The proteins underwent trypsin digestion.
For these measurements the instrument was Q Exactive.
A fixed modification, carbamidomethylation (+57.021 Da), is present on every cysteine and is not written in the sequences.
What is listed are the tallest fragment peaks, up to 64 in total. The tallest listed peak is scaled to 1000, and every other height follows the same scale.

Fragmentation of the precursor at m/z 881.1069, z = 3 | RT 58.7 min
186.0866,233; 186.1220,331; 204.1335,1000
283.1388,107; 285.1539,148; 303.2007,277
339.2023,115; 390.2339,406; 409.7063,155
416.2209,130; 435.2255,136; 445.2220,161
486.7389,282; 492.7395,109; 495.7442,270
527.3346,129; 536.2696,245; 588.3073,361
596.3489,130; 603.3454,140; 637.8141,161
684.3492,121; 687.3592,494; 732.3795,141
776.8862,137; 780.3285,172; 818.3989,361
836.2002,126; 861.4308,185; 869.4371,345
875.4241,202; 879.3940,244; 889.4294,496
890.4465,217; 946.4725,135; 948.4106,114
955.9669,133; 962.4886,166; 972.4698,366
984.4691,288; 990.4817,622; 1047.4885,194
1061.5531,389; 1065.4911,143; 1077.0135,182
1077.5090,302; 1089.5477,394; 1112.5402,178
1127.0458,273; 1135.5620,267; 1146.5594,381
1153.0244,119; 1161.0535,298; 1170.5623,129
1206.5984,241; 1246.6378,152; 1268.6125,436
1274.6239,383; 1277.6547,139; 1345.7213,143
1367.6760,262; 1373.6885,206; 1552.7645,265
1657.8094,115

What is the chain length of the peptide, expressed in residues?
It contains 25 residues.

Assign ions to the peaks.
204.1335 → y(2) +GK
303.2007 → y(3) +V
390.2339 → y(4) +S
603.3454 → y(6) +NV
732.3795 → y(7) +E
869.4371 → y(8) +H
435.2255 → y(8)^2+
984.4691 → y(9) +D
492.7395 → y(9)^2+
1268.6125 → y(12) +GNL
1367.6760 → y(13) +V
684.3492 → y(13)^2+
1552.7645 → y(15) +GQ
776.8862 → y(15)^2+
527.3346 → b(5)
687.3592 → b(6) +C
818.3989 → b(7) +M
409.7063 → b(7)^2+
889.4294 → b(8) +A
445.2220 → b(8)^2+
990.4817 → b(9) +T
495.7442 → b(9)^2+
1089.5477 → b(10) +V
1146.5594 → b(11) +G
1274.6239 → b(12) +Q
637.8141 → b(12)^2+
1373.6885 → b(13) +V
1077.0135 → b(20)^2+
186.1220 → y(2)-H2O
972.4698 → b(9)-H2O
486.7389 → b(9)-H2O^2+
536.2696 → b(10)-H2O^2+
946.4725 → b(18)-H2O^2+
1161.0535 → b(22)-H2O^2+
962.4886 → a(9)
1061.5531 → a(10)
1246.6378 → a(12)
875.4241 → prec-NH3^3+
186.0866 → int(GQ)
285.1539 → int(VGQ)
1077.5090 → b(20)^2+ isotope

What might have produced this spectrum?
  RILGSCMATVGQVGNLDHENVSVGK, 0.99

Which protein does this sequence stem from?
Large ribosomal subunit protein uL2 (rplB, A0A0K2GAK5), residues 183 to 207.

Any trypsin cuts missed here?
Yes, 1; the enzyme did not cut after R1.

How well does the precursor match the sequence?
The theoretical value, m/z 881.1110, yields a relative error of -4.7 ppm.

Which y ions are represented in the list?
y2, y3, y4, y6, y7, y8, y9, y12, y13 and y15.